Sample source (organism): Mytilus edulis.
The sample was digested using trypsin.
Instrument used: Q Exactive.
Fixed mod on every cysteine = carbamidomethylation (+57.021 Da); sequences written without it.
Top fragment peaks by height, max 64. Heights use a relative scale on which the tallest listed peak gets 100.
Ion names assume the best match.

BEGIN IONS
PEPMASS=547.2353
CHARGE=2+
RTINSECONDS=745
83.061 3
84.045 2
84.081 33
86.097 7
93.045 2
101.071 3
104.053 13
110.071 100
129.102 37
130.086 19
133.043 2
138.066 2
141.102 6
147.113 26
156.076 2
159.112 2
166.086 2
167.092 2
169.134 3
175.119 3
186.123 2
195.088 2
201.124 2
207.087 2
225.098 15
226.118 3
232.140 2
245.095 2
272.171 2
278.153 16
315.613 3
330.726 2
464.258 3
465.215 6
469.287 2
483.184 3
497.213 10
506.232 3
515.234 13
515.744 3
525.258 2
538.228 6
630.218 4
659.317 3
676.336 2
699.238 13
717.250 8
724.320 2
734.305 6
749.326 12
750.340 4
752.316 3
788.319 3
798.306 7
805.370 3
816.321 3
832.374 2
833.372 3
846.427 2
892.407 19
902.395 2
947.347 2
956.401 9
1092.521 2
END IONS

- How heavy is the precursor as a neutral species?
  First m/z − 1.00728, then × 2: 1092.456 Da.

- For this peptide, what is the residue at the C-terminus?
  Lysine, i.e. K.

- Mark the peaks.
  147.113 y1 +K
278.153 y2 +M
464.258 y4 +SV
956.401 y8
225.098 b2 +HS
483.184 b4 +EE
630.218 b5 +M[+15.9949]
315.613 b5^2+
717.250 b6 +S
816.321 b7 +V
129.102 y1-18
130.086 y1-17
676.336 y6-64
805.370 y7-64
892.407 y8-64
207.087 b2-18
699.238 b6-18
752.316 b7-64
798.306 b7-18
788.319 a7
515.234 parent-64^2+
538.228 parent-18^2+
84.045 immonium E-18
84.081 immonium K-17
104.053 immonium M
110.071 immonium H

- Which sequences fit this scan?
  HSEEM[+15.9949]SVMK
P(correct): 99%

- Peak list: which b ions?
  b2, b4, b5, b6 and b7.